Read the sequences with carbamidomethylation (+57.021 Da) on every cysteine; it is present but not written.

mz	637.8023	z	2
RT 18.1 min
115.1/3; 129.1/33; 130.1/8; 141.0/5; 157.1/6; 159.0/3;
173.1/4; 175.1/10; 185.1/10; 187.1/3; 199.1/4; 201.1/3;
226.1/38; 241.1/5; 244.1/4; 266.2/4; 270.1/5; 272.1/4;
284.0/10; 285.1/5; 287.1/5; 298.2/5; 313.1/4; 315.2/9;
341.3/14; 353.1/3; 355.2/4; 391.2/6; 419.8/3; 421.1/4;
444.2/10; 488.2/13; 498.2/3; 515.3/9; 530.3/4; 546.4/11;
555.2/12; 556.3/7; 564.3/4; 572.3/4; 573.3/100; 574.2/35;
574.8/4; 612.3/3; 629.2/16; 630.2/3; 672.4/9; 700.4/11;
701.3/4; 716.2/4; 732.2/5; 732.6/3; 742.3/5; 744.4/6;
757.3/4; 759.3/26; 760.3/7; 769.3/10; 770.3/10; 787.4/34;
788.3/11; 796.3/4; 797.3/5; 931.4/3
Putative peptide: [Carbamyl]-SRVENASPKDE, 0.70 / something unlisted, 0.30
Observed mass: 1273.590 Da
Explained peaks: 391.2 y(3) | 488.2 y(4) | 287.1 b(2) | 515.3 b(4) | 700.4 b(6) | 787.4 b(7) | 742.3 y(7)-18 | 270.1 b(2)-17 | 498.2 b(4)-17 | 612.3 b(5)-17 | 769.3 b(7)-18 | 770.3 b(7)-17 | 759.3 a(7) | 701.3 b(6) 13C | 788.3 b(7) 13C

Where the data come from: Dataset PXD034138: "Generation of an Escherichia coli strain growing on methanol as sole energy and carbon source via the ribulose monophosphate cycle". This sample is of Escherichia coli origin. Experimental condition: material: cells. Digestion enzyme: trypsin. What were the spectra measured on? Orbitrap Fusion Lumos. Expect fragment mass errors of up to 0.5 m/z.